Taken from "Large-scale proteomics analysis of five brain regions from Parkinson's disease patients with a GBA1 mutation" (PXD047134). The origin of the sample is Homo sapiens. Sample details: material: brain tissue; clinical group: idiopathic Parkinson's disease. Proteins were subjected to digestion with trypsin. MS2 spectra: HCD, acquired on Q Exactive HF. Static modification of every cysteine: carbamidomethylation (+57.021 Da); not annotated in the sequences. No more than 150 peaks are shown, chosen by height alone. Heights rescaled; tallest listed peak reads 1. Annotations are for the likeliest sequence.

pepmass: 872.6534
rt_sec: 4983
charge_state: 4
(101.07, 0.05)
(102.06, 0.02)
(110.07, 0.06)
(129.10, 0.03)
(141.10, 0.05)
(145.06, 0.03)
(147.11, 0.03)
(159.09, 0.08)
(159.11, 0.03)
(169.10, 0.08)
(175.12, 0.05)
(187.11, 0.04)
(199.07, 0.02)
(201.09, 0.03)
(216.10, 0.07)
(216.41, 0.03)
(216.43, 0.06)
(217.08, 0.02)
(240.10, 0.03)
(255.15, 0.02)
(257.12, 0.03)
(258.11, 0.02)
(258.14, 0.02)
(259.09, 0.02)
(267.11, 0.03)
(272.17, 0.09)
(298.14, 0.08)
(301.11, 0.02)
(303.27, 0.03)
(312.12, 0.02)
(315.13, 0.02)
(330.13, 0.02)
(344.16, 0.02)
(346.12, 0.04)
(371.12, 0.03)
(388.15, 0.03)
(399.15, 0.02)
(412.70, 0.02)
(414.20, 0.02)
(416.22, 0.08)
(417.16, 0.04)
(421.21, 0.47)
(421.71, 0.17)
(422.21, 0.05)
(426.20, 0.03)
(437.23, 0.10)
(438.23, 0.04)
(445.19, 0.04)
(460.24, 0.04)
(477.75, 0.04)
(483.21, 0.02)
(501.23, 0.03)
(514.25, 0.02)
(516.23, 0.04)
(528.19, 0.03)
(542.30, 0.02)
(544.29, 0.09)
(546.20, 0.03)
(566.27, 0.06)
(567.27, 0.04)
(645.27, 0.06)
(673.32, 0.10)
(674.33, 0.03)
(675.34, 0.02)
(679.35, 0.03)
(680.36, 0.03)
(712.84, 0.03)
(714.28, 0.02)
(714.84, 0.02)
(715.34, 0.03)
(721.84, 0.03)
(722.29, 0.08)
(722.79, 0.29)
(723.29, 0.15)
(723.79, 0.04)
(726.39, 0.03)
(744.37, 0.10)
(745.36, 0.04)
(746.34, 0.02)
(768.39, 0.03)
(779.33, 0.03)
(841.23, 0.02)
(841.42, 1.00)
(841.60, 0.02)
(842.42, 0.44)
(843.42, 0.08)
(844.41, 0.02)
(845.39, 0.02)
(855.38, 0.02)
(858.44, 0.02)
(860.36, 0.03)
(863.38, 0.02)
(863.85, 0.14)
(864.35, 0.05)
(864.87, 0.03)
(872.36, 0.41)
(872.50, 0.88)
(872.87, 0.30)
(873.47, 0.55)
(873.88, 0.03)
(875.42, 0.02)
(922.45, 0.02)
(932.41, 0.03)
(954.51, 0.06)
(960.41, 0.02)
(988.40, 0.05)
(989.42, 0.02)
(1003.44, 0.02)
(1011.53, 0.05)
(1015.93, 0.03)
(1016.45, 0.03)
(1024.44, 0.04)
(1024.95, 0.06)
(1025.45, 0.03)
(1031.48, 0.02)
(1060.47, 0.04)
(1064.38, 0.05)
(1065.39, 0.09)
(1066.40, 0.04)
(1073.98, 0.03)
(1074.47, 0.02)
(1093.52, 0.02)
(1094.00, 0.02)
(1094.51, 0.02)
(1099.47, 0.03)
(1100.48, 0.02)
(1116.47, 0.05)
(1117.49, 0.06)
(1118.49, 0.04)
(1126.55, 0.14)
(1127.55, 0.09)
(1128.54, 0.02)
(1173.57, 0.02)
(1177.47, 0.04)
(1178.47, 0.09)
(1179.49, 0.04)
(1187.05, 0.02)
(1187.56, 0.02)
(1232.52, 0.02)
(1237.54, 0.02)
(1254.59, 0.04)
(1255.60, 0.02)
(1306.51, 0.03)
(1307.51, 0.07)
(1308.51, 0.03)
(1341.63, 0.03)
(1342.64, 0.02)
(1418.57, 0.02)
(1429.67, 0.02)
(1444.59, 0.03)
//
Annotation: y1+ at 175.12, y2+ at 272.17, y4+ at 416.22, y5+ at 544.29, y6+ at 673.32, y7+ at 744.37, y8+ at 841.42, y8++ at 421.21, y9+ at 954.51, y9++ at 477.75, y10+ at 1011.53, y11+ at 1126.55, y12+ at 1254.59, y13+ at 1341.63, y21++ at 1093.52, b2+ at 187.11, b4+ at 445.19, b5+ at 516.23, b6+ at 645.27, b8+ at 860.36, b9+ at 988.40, b10+ at 1116.47, b17++ at 960.41, b18++ at 1024.44, b19++ at 1073.98, b20++ at 1117.49, y2-NH3+ at 255.15, y8-NH3++ at 412.70, b2-H2O+ at 169.10, b3-H2O+ at 298.14, b18-NH3++ at 1015.93, a2+ at 159.11, int GS at 145.06, int SE-H2O at 199.07, int EA at 201.09, int SQ at 216.10, int SE at 217.08, int EQ-H2O at 240.10, int QQ at 257.12, int EQ at 258.11, int EE at 259.09, int QN(deam)G at 301.11, int EEA-H2O at 312.12, int GEQ at 315.13, int EEA at 330.13, int SQQ at 344.16, int SEE at 346.12, int SQN(deam)G at 388.15, int GEQV at 414.20, int SEEA at 417.16, int PAEQ at 426.20, immonium Q at 101.07, immonium E at 102.06, immonium W at 159.09, y8++ M+1 at 421.71, y8++ M+2 at 422.21, y6+ M+1 at 674.33, y6+ M+2 at 675.34, y8+ M+1 at 842.42, y8+ M+2 at 843.42, b19++ M+1 at 1074.47, y11+ M+1 at 1127.55, y13+ M+1 at 1342.64
Leading candidate: VSEEAESQQQWDTSKGEQVSQN(deam)GLPAEQGSPR (99%)
Molecular formula: C143H223N43O59 | Monoisotopic mass: 3486.5771 Da | Precursor error: +2.1 ppm | Protein: Spectrin beta chain, non-erythrocytic 1 (SPTBN1, Q01082) | Protein positions: 2109-2140 | Organism: Homo sapiens | Order not shown by the fragments: V1-S2, S7-Q8, D12-E17, G29-S30